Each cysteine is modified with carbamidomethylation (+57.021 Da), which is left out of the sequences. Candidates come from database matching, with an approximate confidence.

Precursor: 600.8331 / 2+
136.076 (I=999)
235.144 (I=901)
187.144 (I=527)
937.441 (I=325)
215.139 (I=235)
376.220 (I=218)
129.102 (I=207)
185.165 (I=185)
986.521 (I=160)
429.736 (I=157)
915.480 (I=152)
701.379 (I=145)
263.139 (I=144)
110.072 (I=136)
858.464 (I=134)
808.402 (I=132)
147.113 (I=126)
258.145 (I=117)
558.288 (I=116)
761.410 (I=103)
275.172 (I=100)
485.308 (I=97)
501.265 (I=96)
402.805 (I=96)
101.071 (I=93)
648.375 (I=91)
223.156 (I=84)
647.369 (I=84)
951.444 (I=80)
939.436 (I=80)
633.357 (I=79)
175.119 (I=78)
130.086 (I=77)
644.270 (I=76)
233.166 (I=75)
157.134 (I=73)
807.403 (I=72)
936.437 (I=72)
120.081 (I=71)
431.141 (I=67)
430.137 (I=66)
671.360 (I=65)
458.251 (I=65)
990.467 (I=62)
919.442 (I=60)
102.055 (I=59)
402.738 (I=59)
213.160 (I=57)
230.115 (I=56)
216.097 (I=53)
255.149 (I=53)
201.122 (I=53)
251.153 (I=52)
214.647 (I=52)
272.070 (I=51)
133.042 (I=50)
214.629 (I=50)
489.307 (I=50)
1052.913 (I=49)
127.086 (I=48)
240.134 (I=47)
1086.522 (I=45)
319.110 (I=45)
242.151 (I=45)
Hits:
1) TLAGPGASSNVVK (confidence 0.99)
Mods: none | Formula: C51H89N15O18 | Calculated mass: 1199.6510 Da | Precursor error: +0.5 ppm | Share of listed intensity explained: 26% | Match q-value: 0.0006 | Precursor neutral mass: 1199.652 Da | Order taken from the database: T1-L2, G6-A7, S8-V12
Peak labels:
136.076 (I=999) "unassigned"
235.144 (I=901) "unassigned"
187.144 (I=527) "a_2"
937.441 (I=325) "unassigned"
215.139 (I=235) "b_2"
376.220 (I=218) "unassigned"
129.102 (I=207) "y_1-H2O"
185.165 (I=185) "unassigned"
986.521 (I=160) "y_11"
429.736 (I=157) "y_9²⁺"
915.480 (I=152) "y_10"
701.379 (I=145) "unassigned"
263.139 (I=144) "unassigned"
110.072 (I=136) "unassigned"
858.464 (I=134) "y_9"
808.402 (I=132) "unassigned"
147.113 (I=126) "y_1"
258.145 (I=117) "unassigned"
558.288 (I=116) "unassigned"
761.410 (I=103) "y_8"
275.172 (I=100) "unassigned"
485.308 (I=97) "unassigned"
501.265 (I=96) "unassigned"
402.805 (I=96) "unassigned"
101.071 (I=93) "unassigned"
648.375 (I=91) "unassigned"
223.156 (I=84) "unassigned"
647.369 (I=84) "unassigned"
951.444 (I=80) "unassigned"
939.436 (I=80) "unassigned"
633.357 (I=79) "y_6"
175.119 (I=78) "unassigned"
130.086 (I=77) "y_1-NH3"
644.270 (I=76) "unassigned"
233.166 (I=75) "unassigned"
157.134 (I=73) "unassigned"
807.403 (I=72) "unassigned"
936.437 (I=72) "unassigned"
120.081 (I=71) "unassigned"
431.141 (I=67) "unassigned"
430.137 (I=66) "unassigned"
671.360 (I=65) "unassigned"
458.251 (I=65) "y_10²⁺"
990.467 (I=62) "unassigned"
919.442 (I=60) "unassigned"
102.055 (I=59) "unassigned"
402.738 (I=59) "unassigned"
213.160 (I=57) "unassigned"
230.115 (I=56) "unassigned"
216.097 (I=53) "GAS internal"
255.149 (I=53) "unassigned"
201.122 (I=53) "unassigned"
251.153 (I=52) "unassigned"
214.647 (I=52) "unassigned"
272.070 (I=51) "unassigned"
133.042 (I=50) "unassigned"
214.629 (I=50) "unassigned"
489.307 (I=50) "unassigned"
1052.913 (I=49) "unassigned"
127.086 (I=48) "unassigned"
240.134 (I=47) "unassigned"
1086.522 (I=45) "unassigned"
319.110 (I=45) "unassigned"
242.151 (I=45) "LAG internal"

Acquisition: Source organism: Sus scrofa domesticus. Proteins were cut into peptides with trypsin. Instrument used: Q Exactive HF. Fragmentation used: HCD.